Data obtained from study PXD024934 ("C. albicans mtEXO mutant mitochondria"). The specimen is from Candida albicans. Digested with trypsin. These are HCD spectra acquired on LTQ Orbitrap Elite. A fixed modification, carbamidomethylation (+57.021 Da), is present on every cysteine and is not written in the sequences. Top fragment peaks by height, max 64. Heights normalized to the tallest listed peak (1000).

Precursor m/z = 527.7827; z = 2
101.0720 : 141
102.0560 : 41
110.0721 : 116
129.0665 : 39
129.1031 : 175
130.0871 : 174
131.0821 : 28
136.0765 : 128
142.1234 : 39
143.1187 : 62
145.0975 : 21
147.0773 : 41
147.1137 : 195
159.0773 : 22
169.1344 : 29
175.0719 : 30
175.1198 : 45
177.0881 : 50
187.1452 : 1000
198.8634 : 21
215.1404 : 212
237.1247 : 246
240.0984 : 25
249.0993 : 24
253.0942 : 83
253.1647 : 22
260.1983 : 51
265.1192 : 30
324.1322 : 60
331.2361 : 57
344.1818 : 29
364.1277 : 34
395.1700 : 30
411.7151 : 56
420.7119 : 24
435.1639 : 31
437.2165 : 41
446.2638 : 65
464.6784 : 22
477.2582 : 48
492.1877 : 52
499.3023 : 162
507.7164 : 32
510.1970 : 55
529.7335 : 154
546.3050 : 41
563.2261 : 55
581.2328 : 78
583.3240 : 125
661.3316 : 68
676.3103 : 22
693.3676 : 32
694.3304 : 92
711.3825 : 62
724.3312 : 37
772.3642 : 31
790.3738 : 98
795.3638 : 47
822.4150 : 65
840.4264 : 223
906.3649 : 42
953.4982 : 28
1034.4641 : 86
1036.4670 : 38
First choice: TLEQHDALK [firm, 99%]
Mods: none
Molecular formula: C45H75N13O16
Precursor mass error: +5.1 ppm
Bond coverage: 8 of 8
From protein: ATP synthase subunit alpha (ATP1, A0A1D8PDC4)
Organism: Candida albicans
Neutral mass: 1053.551 Da
Residues whose order the peaks leave open: none
Peak assignments:
* 101.0720 = immonium Q
* 102.0560 = immonium E
* 110.0721 = immonium H
* 129.1031 = y1-H2O
* 130.0871 = y1-NH3
* 147.1137 = y1
* 187.1452 = a2
* 215.1404 = b2
* 253.0942 = int HD
* 260.1983 = y2
* 324.1322 = int HDA
* 331.2361 = y3
* 344.1818 = b3
* 395.1700 = int EQH
* 411.7151 = y7-H2O²⁺
* 420.7119 = y7²⁺
* 437.2165 = int HDAL
* 446.2638 = y4
* 477.2582 = y8²⁺
* 510.1970 = int EQHD
* 583.3240 = y5
* 693.3676 = y6-H2O
* 711.3825 = y6
* 724.3312 = b6
* 795.3638 = b7
* 822.4150 = y7-H2O
* 840.4264 = y7